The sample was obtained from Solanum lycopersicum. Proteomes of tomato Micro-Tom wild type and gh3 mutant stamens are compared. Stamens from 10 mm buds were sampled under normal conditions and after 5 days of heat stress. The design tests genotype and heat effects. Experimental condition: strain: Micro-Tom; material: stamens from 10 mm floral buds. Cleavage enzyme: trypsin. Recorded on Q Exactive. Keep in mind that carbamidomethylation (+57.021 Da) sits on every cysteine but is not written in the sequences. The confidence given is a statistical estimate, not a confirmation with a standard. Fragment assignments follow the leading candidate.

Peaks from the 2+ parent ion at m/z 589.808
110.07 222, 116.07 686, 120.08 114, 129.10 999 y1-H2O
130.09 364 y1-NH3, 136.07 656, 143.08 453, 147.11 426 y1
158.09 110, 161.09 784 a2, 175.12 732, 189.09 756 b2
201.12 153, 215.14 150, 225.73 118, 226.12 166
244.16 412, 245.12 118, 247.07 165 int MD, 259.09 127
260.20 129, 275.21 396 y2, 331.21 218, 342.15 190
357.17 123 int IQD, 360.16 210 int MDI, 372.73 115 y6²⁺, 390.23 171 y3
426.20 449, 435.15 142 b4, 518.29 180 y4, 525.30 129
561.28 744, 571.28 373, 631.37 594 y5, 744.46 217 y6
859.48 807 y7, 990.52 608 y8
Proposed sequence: STMDIIQDKK
How sure: 99%
PTMs: none
Matched intensity: 52%
Cleavages seen: 8 of 9
Species: Solanum lycopersicum
Observed mass: 1177.601 Da
Residues the ladder does not order: S1-T2